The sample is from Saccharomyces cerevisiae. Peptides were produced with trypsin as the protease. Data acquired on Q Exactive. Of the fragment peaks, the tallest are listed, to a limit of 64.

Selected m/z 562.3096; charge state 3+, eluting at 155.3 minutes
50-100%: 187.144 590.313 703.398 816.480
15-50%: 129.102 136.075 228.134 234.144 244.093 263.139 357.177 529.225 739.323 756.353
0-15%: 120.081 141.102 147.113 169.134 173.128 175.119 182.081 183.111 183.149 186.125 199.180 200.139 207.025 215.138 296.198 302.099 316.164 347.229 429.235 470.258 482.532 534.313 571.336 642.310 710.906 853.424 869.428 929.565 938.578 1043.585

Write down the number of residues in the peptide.
Residue count: 15.

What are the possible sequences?
IGDENINLLINELSK (prob. 99%)

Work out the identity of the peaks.
y_1 147.113
y_2 234.144
y_3 347.229
y_5 590.313
y_6 703.398
y_7 816.480
y_8 929.565
b_5 529.225
b_6 642.310
b_7 756.353
b_8 869.428
y_1-H2O 129.102
b_7-NH3 739.323
internal-NI-CO 200.139
internal-NI 228.134
internal-EN 244.093
internal-GDE 302.099
internal-ENI 357.177
internal-LINE 470.258

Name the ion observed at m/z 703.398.
The signal at m/z 703.398 is annotated y_6: the last 6 residues (INELSK), charge 1+.

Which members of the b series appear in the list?
b5, b6, b7 and b8.

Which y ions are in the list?
y1, y2, y3, y5, y6, y7 and y8.

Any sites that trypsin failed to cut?
Missed cleavages: none.